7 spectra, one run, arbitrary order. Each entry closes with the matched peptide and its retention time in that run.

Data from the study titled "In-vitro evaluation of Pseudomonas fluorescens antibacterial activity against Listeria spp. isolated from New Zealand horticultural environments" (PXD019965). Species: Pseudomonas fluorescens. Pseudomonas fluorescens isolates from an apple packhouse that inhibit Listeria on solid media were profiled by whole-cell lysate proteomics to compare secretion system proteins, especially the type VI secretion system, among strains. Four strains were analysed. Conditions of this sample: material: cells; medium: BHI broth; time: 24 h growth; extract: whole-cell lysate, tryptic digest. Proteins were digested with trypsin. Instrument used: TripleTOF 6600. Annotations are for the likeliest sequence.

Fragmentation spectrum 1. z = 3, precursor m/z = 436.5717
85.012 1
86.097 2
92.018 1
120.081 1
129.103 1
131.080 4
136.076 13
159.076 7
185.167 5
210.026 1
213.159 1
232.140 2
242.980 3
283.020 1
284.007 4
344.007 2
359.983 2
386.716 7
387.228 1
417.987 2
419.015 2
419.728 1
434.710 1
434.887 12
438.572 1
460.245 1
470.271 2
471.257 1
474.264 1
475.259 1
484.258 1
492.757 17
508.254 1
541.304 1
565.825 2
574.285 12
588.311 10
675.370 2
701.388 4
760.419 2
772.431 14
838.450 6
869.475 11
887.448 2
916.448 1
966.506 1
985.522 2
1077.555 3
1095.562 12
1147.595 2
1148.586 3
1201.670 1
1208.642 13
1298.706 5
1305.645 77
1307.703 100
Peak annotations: 474.264 = y4, 588.311 = y5 +N, 701.388 = y6 +I, 838.450 = y7 +H, 419.728 = y7++, 966.506 = y8 +Q, 1208.642 = y10 +LE, 213.159 = b2 +VL, 185.167 = a2, 1307.703 = parent, 86.097 = imm L/I
Top hit: VLEQHINDAIR
Conf.: 99%
Next best: none close
Probable second peptide in the scan: SAYPDPSKLDGR/3 at m/z 435.89, with 159.076 = b2, 232.140 = y2, 460.245 = y4, 675.370 = y6, 772.431 = y7, 887.448 = y8
Recorded at 46.6 min

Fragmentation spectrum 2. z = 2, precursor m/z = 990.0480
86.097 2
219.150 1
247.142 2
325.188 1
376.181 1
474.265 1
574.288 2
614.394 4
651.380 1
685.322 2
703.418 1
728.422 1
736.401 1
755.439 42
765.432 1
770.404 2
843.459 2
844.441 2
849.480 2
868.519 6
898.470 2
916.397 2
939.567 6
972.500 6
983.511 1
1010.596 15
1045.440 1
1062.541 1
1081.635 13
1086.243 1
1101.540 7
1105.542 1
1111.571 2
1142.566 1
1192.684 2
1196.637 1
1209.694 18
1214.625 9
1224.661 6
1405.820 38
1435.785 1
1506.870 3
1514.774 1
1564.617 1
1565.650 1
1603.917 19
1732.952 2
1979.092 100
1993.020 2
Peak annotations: 474.265 = y4, 755.439 = y7 +PLA, 868.519 = y8 +I, 939.567 = y9 +A, 1010.596 = y10 +A, 1081.635 = y11 +A, 1209.694 = y12 +Q, 1405.820 = y14 +PV, 703.418 = y14++, 1506.870 = y15 +T, 1603.917 = y16 +P, 1732.952 = y17 +E, 247.142 = b2 +FV, 376.181 = b3 +E, 574.288 = b5 +PT, 770.404 = b7 +PV, 898.470 = b8 +Q, 1111.571 = b11 +AAA, 1224.661 = b12 +I, 1192.684 = y12-NH3, 219.150 = a2, 1979.092 = parent, 325.188 = int. PVQ, 86.097 = imm L/I
Top hit: FVEPTPVQAAAIPLALEGR
Conf.: 99%
Next best: none close
Recorded at 94.2 min

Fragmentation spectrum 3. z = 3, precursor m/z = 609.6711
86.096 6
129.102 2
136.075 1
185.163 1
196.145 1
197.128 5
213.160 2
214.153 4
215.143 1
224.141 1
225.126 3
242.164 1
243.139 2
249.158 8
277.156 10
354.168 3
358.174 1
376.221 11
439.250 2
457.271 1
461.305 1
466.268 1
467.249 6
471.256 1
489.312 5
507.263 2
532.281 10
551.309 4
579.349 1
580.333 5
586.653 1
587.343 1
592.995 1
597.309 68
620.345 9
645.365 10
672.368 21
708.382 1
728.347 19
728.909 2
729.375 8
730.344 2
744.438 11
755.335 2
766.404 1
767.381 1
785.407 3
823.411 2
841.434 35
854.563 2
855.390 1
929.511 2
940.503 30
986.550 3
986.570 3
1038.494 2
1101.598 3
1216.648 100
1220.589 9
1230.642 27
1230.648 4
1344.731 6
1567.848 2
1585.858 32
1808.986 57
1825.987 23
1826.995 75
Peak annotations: 532.281 = y4, 645.365 = y5 +I, 744.438 = y6 +V, 986.570 = y9 +GGK, 1101.598 = y10 +D, 551.309 = y10++, 1230.642 = y11 +E, 672.368 = y12++ +I, 728.909 = y13++ +L, 1585.858 = y14 +E, 841.434 = b7, 1567.848 = y14-H2O, 224.141 = b2-H2O, 225.126 = b2-NH3, 354.168 = b3-NH3, 466.268 = b4-H2O, 467.249 = b4-NH3, 579.349 = b5-H2O, 580.333 = b5-NH3, 708.382 = b6-H2O, 823.411 = b7-H2O, 214.153 = a2, 1826.995 = parent, 358.174 = int. QQT, 471.256 = int. IQQT, 86.096 = imm L/I
Top hit: QIELIEDGGKVIQQTR
Conf.: 99%
Next best: none close
Probable second peptide in the scan: YLVLMPNNPR/2 at m/z 608.83, with 277.156 = b2, 376.221 = b3, 597.309 = y5, 620.345 = b5, 728.347 = y6, 940.503 = y8
Recorded at 68.4 min

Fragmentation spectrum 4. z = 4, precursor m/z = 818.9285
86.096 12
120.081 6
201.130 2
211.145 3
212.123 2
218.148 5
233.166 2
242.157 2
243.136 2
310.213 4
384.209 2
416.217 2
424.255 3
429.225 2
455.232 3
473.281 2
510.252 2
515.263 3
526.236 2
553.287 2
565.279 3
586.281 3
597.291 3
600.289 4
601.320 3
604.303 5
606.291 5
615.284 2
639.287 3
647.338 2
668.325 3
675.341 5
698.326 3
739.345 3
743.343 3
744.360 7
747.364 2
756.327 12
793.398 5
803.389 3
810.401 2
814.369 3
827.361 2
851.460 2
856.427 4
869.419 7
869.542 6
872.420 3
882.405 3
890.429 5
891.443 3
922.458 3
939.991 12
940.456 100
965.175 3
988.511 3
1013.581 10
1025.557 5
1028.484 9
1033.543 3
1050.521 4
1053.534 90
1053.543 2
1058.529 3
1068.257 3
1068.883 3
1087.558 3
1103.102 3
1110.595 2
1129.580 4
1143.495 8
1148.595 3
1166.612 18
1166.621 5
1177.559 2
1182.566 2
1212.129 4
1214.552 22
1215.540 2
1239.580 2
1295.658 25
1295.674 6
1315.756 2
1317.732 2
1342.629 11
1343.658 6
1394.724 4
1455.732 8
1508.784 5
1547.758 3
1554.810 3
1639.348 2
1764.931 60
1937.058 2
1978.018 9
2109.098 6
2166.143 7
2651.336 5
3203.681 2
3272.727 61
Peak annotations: 218.148 = y2 +AK, 606.291 = y5 +C(+57.02)LD, 743.343 = y6 +H, 856.427 = y7 +L, 1028.484 = y9 +GD, 1143.495 = y10 +D, 1214.552 = y11 +A, 1342.629 = y12 +K, 1455.732 = y13 +I, 1554.810 = y14 +V, 1764.931 = y16 +PL, 939.991 = y17++ +N, 1978.018 = y18 +V, 1110.595 = y20++ +LE, 756.327 = b6, 869.419 = b7 +L, 940.456 = b8 +A, 1053.534 = b9 +L, 1166.621 = b10 +L, 1295.658 = b11 +E, 1394.724 = b12 +V, 1508.784 = b13 +N, 922.458 = b8-H2O, 1148.595 = b10-H2O, 851.460 = b15-NH3++, 233.166 = a2, 211.145 = int. PL, 243.136 = int. LE, 310.213 = int. PLV, 424.255 = int. VNPL, 86.096 = imm L/I, 120.081 = imm F
Top hit: LFQDHDLALLEVNPLVIKADGDLHC(+57.02)LDAK
Conf.: 99%
Next best: none close
Recorded at 99.5 min

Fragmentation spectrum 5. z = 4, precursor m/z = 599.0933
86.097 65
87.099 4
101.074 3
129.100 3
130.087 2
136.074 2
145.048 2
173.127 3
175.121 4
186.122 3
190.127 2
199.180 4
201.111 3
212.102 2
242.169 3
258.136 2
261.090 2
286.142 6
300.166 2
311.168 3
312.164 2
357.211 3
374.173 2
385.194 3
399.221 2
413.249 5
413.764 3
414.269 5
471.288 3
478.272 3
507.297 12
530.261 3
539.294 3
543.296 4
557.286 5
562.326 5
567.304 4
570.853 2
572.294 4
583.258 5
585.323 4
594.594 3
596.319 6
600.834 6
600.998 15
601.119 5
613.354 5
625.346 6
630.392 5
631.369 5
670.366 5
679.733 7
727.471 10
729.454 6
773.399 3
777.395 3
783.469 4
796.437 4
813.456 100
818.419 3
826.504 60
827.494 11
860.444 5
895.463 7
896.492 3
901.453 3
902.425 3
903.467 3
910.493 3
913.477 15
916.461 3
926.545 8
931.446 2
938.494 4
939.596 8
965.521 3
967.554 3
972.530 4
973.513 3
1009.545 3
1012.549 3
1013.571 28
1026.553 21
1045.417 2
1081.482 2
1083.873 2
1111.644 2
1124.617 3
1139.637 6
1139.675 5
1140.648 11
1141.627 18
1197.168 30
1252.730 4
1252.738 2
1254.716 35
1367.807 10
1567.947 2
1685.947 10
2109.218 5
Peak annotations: 175.121 = y1 +R, 813.456 = y7, 926.545 = y8 +L, 1013.571 = y9 +S, 507.297 = y9++, 1141.627 = y10 +Q, 1254.716 = y11 +L, 1367.807 = y12 +L, 1567.947 = y14 +SL, 679.733 = y19+++, 286.142 = b3 +GDL, 913.477 = b10, 1026.553 = b11 +L, 1139.637 = b12 +L, 1252.730 = b13 +L, 896.492 = b18++, 796.437 = y7-NH3, 1124.617 = y10-NH3, 895.463 = b10-H2O, 1009.545 = b11-NH3, 1111.644 = a12, 594.594 = parent-H2O++++, 212.102 = int. PN, 413.249 = int. KVGQ, 86.097 = imm L/I, 87.099 = imm L/I iso1
Top hit: GDLAGKVGQSLLLQSLPNLKADR
Conf.: 99%
Next best: none close
Recorded at 87.0 min

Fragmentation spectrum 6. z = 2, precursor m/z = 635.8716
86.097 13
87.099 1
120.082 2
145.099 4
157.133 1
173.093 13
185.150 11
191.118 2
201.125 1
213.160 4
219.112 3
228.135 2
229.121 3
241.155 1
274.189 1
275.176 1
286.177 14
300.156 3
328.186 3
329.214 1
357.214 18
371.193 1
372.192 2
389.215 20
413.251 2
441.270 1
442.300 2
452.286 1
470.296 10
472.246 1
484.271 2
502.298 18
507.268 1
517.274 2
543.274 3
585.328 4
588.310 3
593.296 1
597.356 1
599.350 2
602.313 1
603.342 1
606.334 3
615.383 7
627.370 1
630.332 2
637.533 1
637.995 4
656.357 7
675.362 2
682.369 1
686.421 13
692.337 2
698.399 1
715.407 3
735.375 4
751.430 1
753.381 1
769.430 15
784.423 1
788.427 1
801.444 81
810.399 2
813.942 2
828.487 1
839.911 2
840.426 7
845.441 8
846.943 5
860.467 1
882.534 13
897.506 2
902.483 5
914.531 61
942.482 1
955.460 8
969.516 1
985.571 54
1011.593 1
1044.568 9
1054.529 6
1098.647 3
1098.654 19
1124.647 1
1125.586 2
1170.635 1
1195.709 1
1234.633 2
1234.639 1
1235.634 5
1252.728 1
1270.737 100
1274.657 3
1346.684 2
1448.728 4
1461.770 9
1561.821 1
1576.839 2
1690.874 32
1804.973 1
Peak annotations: 275.176 = y2 +QK, 389.215 = y3 +N, 502.298 = y4 +I, 615.383 = y5 +I, 686.421 = y6 +A, 801.444 = y7 +D, 914.531 = y8 +I, 985.571 = y9 +A, 1098.654 = y10 +L, 173.093 = b2 +TA, 286.177 = b3 +L, 357.214 = b4 +A, 470.296 = b5 +I, 585.328 = b6 +D, 656.357 = b7 +A, 882.534 = b9 +II, 1124.647 = b11 +NQ, 372.192 = y3-NH3, 784.423 = y7-NH3, 897.506 = y8-NH3, 452.286 = b5-H2O, 751.430 = b8-H2O, 145.099 = a2, 442.300 = a5, 627.370 = parent-NH3++, 1270.737 = parent, 201.125 = int. ID-CO, 228.135 = int. IN, 229.121 = int. ID, 300.156 = int. AID, 371.193 = int. AIDA, 86.097 = imm L/I, 87.099 = imm L/I iso1
Top hit: TALAIDAIINQK
Conf.: 99%
Next best: none close
Recorded at 79.3 min

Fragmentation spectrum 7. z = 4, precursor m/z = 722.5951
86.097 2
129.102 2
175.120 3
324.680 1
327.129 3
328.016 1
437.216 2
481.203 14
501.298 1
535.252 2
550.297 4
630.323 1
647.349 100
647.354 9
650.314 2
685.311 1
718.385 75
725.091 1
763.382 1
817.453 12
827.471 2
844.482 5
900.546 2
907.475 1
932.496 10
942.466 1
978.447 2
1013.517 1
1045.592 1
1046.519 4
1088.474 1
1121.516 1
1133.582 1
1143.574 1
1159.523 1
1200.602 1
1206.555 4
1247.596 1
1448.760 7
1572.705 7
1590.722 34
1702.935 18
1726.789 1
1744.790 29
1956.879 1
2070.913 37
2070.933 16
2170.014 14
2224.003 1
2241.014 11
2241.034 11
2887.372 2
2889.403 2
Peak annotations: 175.120 = y1 +R, 437.216 = y3 +FD, 550.297 = y4 +L, 647.349 = y5 +P, 718.385 = y6 +A, 817.453 = y7 +V, 932.496 = y8 +D, 1046.519 = y9 +N, 1143.574 = y10 +P, 1200.602 = y11 +G, 650.314 = b6, 535.252 = b10++, 1206.555 = b11 +H, 1590.722 = b15, 1744.790 = b17 +PG, 978.447 = b19++ +PN, 2070.913 = b20 +D, 2170.014 = b21 +V, 2241.014 = b22 +A, 630.323 = y5-NH3, 1572.705 = b15-H2O, 1726.789 = b17-H2O, 2224.003 = b22-NH3, 2887.372 = parent, 327.129 = int. PND, 481.203 = int. PGPND, 86.097 = imm L/I
Top hit: TDKSAFSFQGHPEASPGPNDVAPLFDR
Conf.: 99%
Next best: none close
Recorded at 78.1 min